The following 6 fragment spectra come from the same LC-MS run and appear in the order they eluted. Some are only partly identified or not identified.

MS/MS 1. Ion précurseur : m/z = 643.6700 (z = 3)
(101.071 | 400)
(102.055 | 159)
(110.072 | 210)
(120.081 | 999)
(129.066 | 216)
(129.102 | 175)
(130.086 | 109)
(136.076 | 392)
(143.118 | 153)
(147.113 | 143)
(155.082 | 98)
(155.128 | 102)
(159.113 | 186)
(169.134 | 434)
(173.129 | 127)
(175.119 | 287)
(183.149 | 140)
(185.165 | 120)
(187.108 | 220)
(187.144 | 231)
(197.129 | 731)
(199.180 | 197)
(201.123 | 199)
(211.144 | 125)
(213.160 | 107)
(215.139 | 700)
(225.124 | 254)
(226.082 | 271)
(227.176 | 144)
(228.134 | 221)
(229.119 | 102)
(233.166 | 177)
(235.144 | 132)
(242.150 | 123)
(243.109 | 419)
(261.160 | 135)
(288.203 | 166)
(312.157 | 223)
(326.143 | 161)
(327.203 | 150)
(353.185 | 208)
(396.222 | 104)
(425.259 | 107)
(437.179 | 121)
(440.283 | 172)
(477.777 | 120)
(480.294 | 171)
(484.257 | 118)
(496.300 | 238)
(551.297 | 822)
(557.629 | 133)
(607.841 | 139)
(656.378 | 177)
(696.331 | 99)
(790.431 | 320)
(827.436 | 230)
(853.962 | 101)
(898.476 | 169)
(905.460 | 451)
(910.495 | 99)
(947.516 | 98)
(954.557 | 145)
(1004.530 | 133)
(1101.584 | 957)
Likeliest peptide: EIQNQTLPVDFFAHLR as its M+1 isotope
Confidence in the match: fairly high, 85%
Bond coverage: 9 of 15
Measured neutral mass: 1927.988 Da (M+1 peak)
Residues whose order the peaks leave open: E1-T6
Fragment annotation: 101.071 is Q immonium | 102.055 is a1 | 110.072 is H immonium | 120.081 is F immonium | 169.134 is int. PV-28 | 175.119 is y1 | 183.149 is int. LP-28 | 197.129 is int. PV | 211.144 is int. LP | 215.139 is a2 | 225.124 is b2-18 | 242.150 is int. IQ | 243.109 is int. QN | 288.203 is y2 | 312.157 is int. PVD | 353.185 is b3-18 | 425.259 is y3 | 496.300 is y4 | 551.297 is y9^2 | 607.841 is y10^2 | 696.331 is b6-18 | 790.431 is y6 | 827.436 is b7 | 905.460 is y7 | 1004.530 is y8 | 1101.584 is y9

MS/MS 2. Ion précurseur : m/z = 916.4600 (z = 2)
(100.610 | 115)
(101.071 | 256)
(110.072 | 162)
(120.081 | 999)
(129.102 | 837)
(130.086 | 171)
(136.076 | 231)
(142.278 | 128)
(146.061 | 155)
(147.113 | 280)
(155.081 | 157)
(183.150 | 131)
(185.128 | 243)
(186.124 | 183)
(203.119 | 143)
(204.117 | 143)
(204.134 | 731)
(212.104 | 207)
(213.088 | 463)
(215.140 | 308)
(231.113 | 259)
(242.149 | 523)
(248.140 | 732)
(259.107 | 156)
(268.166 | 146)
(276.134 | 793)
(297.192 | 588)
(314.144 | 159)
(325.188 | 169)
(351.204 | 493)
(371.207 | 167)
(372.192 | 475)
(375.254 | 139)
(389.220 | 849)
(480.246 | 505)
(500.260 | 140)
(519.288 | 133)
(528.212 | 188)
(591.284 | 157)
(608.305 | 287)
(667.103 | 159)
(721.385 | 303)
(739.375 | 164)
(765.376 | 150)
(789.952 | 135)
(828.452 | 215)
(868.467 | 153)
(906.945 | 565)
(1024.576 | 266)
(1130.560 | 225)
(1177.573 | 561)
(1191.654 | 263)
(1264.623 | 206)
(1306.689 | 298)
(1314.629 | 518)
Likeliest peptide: QFLQGQNFFLQEFGK as its M+1 isotope
Confidence in the match: fairly high, 85%
Bond coverage: 8 of 14
Measured neutral mass: 1830.905 Da (M+1 peak)
Residues whose order the peaks leave open: Q1-F2, Q4-F9
Fragment annotation: 101.071 is a1 | 120.081 is F immonium | 129.102 is y1-18 | 130.086 is y1-17 | 147.113 is y1 | 186.124 is y2-18 | 204.134 is y2 | 242.149 is int. LQ | 248.140 is a2 | 259.107 is b2-17 | 276.134 is b2 | 314.144 is int. QGQ | 351.204 is y3 | 371.207 is b3-18 | 372.192 is b3-17 | 389.220 is b3 | 480.246 is y4 | 591.284 is y5-17 | 608.305 is y5 | 721.385 is y6

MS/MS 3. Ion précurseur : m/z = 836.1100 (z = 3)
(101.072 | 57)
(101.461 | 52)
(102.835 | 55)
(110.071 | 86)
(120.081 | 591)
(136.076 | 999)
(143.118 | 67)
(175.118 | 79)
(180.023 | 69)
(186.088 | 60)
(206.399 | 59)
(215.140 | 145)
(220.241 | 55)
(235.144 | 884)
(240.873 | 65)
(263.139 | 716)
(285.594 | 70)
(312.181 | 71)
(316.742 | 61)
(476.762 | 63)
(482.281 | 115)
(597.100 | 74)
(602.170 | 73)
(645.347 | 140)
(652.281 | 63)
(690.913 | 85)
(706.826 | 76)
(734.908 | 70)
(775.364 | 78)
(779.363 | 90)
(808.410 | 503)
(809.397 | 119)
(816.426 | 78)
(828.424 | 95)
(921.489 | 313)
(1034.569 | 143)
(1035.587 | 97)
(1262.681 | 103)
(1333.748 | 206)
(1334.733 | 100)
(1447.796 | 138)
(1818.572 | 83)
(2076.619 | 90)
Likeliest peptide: VYLTGYNFTLADILLYYGLHR as its M+1 isotope
Confidence in the match: fairly high, 85%
Bond coverage: 9 of 20
Measured neutral mass: 2505.308 Da (M+1 peak)
Residues whose order the peaks leave open: V1-Y2, L3-A11, D12-I13, G18-L19
Fragment annotation: 110.071 is H immonium | 120.081 is F immonium | 136.076 is Y immonium | 175.118 is y1 | 215.140 is int. LT | 235.144 is a2 | 263.139 is b2 | 312.181 is y2 | 482.281 is y4 | 645.347 is y5 | 808.410 is y6 | 921.489 is y7 | 1034.569 is y8 | 1262.681 is y10

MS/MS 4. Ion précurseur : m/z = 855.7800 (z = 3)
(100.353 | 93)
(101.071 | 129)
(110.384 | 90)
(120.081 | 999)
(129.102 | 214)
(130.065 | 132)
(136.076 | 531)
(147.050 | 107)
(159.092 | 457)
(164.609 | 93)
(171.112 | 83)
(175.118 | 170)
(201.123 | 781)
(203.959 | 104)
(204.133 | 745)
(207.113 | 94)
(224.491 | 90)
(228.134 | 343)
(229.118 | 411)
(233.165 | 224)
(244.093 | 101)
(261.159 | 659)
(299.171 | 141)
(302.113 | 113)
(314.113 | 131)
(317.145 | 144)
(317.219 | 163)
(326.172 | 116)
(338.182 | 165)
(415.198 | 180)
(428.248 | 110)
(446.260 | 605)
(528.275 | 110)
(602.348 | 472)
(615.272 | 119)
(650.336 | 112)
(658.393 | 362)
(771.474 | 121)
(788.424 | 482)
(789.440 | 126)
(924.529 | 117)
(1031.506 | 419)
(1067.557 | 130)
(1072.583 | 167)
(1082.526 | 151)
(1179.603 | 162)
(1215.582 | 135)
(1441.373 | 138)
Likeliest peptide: IFVQGIIWDINSFDQWGVELGK as its M+1 isotope
Confidence in the match: fairly high, 90%
Bond coverage: 10 of 21
Measured neutral mass: 2564.318 Da (M+1 peak)
Residues whose order the peaks leave open: I1-F2, V3-I6, W8-D9, I10-F13, D14-Q15, G17-V18, G21-K22
Fragment annotation: 101.071 is Q immonium | 120.081 is F immonium | 129.102 is y1-18 | 159.092 is W immonium | 171.112 is int. GI | 201.123 is int. DI-28 | 204.133 is y2 | 228.134 is int. VQ | 229.118 is int. DI | 233.165 is a2 | 244.093 is int. DQ | 261.159 is b2 | 299.171 is int. QGI | 302.113 is int. WD | 317.219 is y3 | 415.198 is int. IWD | 428.248 is y4-18 | 446.260 is y4 | 528.275 is b5-17 | 602.348 is y6 | 658.393 is b6 | 771.474 is b7 | 788.424 is y7 | 1031.506 is y9 | 1072.583 is b9

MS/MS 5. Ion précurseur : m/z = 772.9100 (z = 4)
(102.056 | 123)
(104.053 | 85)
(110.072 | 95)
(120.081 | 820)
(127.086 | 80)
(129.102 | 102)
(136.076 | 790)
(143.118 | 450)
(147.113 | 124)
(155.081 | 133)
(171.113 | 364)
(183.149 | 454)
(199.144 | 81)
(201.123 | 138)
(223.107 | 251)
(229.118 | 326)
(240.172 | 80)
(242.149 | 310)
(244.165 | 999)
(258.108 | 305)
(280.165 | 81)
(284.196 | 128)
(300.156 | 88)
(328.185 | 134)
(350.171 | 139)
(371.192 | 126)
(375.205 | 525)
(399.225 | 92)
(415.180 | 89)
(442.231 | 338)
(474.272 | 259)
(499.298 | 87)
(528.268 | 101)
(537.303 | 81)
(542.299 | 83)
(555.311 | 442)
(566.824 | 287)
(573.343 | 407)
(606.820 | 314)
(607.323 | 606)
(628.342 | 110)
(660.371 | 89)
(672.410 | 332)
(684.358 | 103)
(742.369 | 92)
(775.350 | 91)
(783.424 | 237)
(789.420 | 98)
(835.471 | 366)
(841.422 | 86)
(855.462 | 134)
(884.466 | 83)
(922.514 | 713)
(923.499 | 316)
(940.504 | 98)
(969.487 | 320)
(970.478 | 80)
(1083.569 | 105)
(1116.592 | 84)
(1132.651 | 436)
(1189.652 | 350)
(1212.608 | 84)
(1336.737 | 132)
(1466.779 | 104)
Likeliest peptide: GLIDGVVEADLVEALQEFGPISYVVVMPK as its M+1 isotope
Confidence in the match: low, 45%
Next best: GLIDGVVEADLVEALQ(deam)EFGPISYVVVMPK, low, 45%
The 1 Da shift has two readings: isotope or deamidation.
Measured neutral mass: 3087.611 Da (M+1 peak)
Fragment annotation for the first candidate: 102.056 is E immonium | 104.053 is M immonium | 120.081 is F immonium | 127.086 is int. GP-28 | 129.102 is y1-18 | 136.076 is Y immonium | 143.118 is a2 | 147.113 is y1 | 155.081 is int. GP | 171.113 is b2 | 199.144 is int. VV | 201.123 is int. IS | 229.118 is int. ID | 242.149 is int. LQ | 244.165 is y2 | 258.108 is int. QE | 284.196 is b3 | 300.156 is int. VEA | 328.185 is int. VVE | 350.171 is int. SYV | 371.192 is int. LQE | 375.205 is y3 | 399.225 is b4 | 415.180 is int. VEAD | 442.231 is int. EALQ | 474.272 is y4 | 537.303 is b6-18 | 555.311 is b6 | 566.824 is y10^2 | 573.343 is y5 | 672.410 is y6 | 783.424 is b8 | 835.471 is y7 | 922.514 is y8 | 969.487 is b10 | 1132.651 is y10 | 1189.652 is y11 | 1336.737 is y12

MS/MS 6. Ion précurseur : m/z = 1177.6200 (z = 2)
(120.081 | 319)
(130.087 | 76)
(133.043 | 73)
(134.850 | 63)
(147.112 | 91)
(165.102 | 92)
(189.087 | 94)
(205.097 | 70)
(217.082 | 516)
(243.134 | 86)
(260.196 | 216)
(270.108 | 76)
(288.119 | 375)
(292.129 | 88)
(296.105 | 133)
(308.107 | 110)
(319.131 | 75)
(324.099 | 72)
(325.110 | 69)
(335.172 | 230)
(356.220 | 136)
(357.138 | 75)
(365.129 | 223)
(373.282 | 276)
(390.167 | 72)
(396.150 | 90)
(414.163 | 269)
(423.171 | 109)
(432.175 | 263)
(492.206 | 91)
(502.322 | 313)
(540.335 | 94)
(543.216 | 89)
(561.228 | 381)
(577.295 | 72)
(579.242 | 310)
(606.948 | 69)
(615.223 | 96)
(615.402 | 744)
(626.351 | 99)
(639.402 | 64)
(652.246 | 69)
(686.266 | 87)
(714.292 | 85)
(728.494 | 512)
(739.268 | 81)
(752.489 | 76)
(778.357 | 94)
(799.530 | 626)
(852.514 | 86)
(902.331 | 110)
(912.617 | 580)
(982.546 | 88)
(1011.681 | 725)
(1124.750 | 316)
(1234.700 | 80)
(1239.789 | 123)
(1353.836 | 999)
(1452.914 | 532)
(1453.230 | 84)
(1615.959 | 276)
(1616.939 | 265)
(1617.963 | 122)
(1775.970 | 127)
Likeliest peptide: SEASGFC(cam)YVNDIVLAILELLK
Confidence in the match: high, 99%
Bond coverage: 18 of 20
Measured neutral mass: 2353.225 Da
Residues whose order the peaks leave open: S1-E2, S4-G5
Fragment annotation: 120.081 is F immonium | 130.087 is y1-17 | 133.043 is C(cam) immonium | 147.112 is y1 | 189.087 is a2 | 205.097 is int. GF | 217.082 is b2 | 243.134 is int. LE | 260.196 is y2 | 270.108 is b3-18 | 288.119 is b3 | 292.129 is int. SGF | 296.105 is int. C(cam)Y-28 | 308.107 is int. FC(cam) | 324.099 is int. C(cam)Y | 356.220 is int. ILE | 357.138 is b4-18 | 365.129 is int. GFC(cam) | 373.282 is y3 | 414.163 is b5-18 | 423.171 is int. C(cam)YV | 432.175 is b5 | 492.206 is int. YVND | 502.322 is y4 | 561.228 is b6-18 | 579.242 is b6 | 615.402 is y5 | 728.494 is y6 | 739.268 is b7 | 799.530 is y7 | 902.331 is b8 | 912.617 is y8 | 1011.681 is y9 | 1124.750 is y10 | 1239.789 is y11 | 1353.836 is y12 | 1452.914 is y13 | 1615.959 is y14 | 1775.970 is y15

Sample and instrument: The material is from Homo sapiens. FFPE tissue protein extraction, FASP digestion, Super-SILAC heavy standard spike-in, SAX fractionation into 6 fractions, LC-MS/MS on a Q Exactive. Conditions of this sample: material: prostate tissue, FFPE radical prostatectomy; method: Super-SILAC spike-in standard, Q Exactive; extract: whole cell protein extract, FASP digest, SAX fractionation. The proteins were cleaved with trypsin. The peptide ions were fragmented by HCD.